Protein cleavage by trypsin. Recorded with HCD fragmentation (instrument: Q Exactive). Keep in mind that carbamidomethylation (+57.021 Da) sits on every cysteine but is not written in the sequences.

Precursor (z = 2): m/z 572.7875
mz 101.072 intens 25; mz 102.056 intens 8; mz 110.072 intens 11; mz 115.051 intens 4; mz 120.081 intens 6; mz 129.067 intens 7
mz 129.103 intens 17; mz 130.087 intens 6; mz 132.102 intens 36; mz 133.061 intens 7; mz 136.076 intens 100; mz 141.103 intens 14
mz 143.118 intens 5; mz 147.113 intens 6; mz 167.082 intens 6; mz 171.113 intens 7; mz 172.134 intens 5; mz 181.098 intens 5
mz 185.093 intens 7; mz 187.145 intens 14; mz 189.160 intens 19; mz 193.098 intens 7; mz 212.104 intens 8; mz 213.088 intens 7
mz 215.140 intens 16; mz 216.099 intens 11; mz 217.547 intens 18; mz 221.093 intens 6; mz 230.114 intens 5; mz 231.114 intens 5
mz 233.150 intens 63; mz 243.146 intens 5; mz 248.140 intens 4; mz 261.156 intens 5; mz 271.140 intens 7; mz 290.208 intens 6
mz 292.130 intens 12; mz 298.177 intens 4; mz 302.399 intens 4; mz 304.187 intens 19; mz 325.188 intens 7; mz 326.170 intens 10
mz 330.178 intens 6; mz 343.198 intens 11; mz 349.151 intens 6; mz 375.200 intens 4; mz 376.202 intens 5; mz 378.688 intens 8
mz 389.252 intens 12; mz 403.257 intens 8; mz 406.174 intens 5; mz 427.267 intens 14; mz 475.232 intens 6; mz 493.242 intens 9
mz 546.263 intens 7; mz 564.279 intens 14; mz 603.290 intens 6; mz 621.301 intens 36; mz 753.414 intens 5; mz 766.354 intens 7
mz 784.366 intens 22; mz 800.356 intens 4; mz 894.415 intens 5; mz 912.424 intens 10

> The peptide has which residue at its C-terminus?
Leucine or isoleucine [L/I].

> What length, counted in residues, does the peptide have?
9 residues long.

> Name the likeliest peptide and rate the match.
K[+114.0429]SYAGYQTL
Reliability: 0.99

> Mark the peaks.
imm(Y) 136.08; y2+ 233.15; y1+ 132.10; b5+ 621.30; imm(Q) 101.07; b6+ 784.37; y2-H2O+ 215.14; b4+ 564.28; internal YQ 292.13; y3-H2O+ 343.20; b7+ 912.42; b3+ 493.24; internal QT-H2O 212.10; internal AG 129.07; b6-H2O+ 766.35; b4-H2O+ 546.26; internal GY-CO 193.10; b2+ 330.18; b5-H2O+ 603.29; internal GYQ 349.15; b3-H2O+ 475.23; internal GY 221.09; internal QT 230.11; b7-H2O+ 894.42

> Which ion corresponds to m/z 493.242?
Ion: b3+. m/z: 493.242. Corresponds to the first 3 residues (KSY), charge 1+.